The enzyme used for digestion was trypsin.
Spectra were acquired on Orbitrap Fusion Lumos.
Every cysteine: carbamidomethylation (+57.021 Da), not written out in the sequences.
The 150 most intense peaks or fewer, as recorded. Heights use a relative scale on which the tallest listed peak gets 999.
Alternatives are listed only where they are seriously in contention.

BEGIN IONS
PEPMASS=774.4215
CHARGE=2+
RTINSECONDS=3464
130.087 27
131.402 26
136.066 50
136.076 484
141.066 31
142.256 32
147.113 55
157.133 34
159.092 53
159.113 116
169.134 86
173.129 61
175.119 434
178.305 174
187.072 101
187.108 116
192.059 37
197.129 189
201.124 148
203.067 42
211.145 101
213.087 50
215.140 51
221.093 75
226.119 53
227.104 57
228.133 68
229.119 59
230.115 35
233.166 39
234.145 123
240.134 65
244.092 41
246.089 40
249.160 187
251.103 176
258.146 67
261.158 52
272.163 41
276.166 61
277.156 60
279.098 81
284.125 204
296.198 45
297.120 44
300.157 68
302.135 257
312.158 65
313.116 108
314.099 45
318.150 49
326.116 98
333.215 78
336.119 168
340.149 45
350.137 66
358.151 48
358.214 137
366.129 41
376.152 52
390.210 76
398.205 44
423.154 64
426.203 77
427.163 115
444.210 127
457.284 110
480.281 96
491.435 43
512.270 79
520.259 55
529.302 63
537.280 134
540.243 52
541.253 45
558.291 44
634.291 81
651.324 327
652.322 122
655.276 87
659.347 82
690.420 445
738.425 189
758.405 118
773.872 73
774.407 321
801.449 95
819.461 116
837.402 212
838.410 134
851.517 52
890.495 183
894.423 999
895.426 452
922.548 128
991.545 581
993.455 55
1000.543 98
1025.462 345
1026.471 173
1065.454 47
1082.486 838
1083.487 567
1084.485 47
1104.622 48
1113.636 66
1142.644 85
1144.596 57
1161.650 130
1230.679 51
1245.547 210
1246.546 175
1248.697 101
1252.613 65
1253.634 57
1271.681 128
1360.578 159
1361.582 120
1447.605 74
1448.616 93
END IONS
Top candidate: no confident match
Observed mass: 1546.828 Da